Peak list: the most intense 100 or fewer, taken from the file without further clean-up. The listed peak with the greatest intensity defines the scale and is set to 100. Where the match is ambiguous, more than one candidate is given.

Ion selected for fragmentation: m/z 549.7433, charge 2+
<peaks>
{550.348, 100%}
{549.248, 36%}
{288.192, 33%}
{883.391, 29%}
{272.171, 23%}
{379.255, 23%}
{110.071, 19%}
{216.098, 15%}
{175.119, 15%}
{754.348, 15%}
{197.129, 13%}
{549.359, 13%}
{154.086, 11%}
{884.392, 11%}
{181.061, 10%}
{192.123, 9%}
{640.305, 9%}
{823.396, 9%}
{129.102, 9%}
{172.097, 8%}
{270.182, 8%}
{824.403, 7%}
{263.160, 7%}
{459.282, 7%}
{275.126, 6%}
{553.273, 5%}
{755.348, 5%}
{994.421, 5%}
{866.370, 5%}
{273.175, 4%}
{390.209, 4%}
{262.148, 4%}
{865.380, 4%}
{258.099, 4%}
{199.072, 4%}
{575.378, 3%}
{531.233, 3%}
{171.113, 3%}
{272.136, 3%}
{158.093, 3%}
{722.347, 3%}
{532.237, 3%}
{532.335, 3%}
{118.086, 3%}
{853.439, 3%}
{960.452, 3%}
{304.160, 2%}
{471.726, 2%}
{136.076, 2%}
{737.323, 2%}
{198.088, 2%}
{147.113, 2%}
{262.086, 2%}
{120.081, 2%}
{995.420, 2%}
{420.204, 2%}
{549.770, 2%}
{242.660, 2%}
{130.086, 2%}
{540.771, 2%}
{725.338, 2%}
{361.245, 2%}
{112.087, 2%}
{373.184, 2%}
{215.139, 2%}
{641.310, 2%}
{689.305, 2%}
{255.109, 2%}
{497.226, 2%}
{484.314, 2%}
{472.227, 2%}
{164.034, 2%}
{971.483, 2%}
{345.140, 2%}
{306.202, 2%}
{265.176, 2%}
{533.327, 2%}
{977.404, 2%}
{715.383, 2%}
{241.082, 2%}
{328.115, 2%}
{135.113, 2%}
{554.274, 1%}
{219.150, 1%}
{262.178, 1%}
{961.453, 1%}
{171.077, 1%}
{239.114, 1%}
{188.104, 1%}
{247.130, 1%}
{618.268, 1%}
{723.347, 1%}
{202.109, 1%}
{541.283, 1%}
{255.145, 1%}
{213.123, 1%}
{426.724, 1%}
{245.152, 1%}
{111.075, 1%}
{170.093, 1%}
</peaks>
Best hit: SQENSYQSR (confidence 99%)
PTMs: none; Elemental formula: C43H67N15O19; Mass error: -1.6 ppm; Share of listed intensity explained: 25%; Bonds covered: 7 of 8; Protein: Laminin subunit gamma-2 (LAMC2, Q13753); Position in protein: 686-694; Protein's organism: Homo sapiens; Order not fixed by the main ion series: S1-Q2
Ions assigned:
112.087: immonium R-NH3
136.076: immonium Y
158.093: y1-NH3
175.119: y1
188.104: a2
198.088: b2-H2O
199.072: b2-NH3
216.098: b2
262.148: y2
328.115: b3-NH3
345.140: b3
373.184: y3-NH3
390.209: y3
497.226: y8-H2O++
553.273: y4
554.274: y4 isotope
640.305: y5
641.310: y5 isotope
737.323: y6-NH3
754.348: y6
755.348: y6 isotope
865.380: y7-H2O
866.370: y7-NH3
883.391: y7
884.392: y7 isotope
994.421: y8-NH3
995.420: y8-NH3 isotope

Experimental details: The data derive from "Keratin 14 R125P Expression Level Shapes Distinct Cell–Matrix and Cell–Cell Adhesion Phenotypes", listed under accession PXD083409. The sample originates from Homo sapiens. Protein cleavage by trypsin. The spectra were recorded on Q Exactive HF.